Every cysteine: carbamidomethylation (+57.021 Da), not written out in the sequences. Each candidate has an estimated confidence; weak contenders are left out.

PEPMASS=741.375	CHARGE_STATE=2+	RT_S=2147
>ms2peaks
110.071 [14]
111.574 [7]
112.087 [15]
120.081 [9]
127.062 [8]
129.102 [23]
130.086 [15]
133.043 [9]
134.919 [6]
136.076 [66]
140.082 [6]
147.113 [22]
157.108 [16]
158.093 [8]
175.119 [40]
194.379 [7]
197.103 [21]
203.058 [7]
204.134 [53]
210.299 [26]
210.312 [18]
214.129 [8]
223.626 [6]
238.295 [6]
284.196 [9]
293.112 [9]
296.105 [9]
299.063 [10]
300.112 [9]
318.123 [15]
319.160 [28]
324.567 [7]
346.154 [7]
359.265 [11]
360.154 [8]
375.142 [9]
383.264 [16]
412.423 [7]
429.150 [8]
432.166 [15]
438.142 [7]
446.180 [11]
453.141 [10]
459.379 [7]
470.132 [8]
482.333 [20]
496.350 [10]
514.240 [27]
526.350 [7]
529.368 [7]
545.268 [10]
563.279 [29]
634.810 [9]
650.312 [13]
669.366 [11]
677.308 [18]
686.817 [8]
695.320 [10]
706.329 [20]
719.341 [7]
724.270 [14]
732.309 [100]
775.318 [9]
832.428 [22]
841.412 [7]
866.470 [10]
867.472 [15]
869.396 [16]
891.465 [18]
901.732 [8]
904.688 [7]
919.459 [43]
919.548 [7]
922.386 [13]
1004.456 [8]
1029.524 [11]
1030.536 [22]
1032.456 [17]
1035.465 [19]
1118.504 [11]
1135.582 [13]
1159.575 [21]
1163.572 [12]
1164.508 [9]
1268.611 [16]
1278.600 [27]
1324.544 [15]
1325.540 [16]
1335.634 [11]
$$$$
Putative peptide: GRPSVTAYSPFDGK
Est. probability: 99%
Modifications: none | Molecular formula: C66H100N18O21 | Explained intensity: 37% | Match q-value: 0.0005 | Observed mass: 1480.735 Da
Fragment annotation: 112.087 (immonium R-NH3), 120.081 (immonium F), 129.102 (y1-H2O), 130.086 (y1-NH3), 136.076 (immonium Y), 147.113 (y1), 197.103 (b2-NH3), 204.134 (y2), 214.129 (b2), 319.160 (y3), 360.154 (int PFD), 545.268 (y5-H2O), 563.279 (y5), 634.810 (y12²⁺), 650.312 (y6), 669.366 (b7), 832.428 (b8), 891.465 (a9), 919.459 (b9), 1135.582 (a11), 1163.572 (b11), 1268.611 (y12), 1278.600 (b12), 1335.634 (b13)

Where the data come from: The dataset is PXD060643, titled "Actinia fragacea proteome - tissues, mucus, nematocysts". This sample is of Actinia fragacea origin. Proteins were digested with trypsin. Acquisition was done on Q Exactive HF.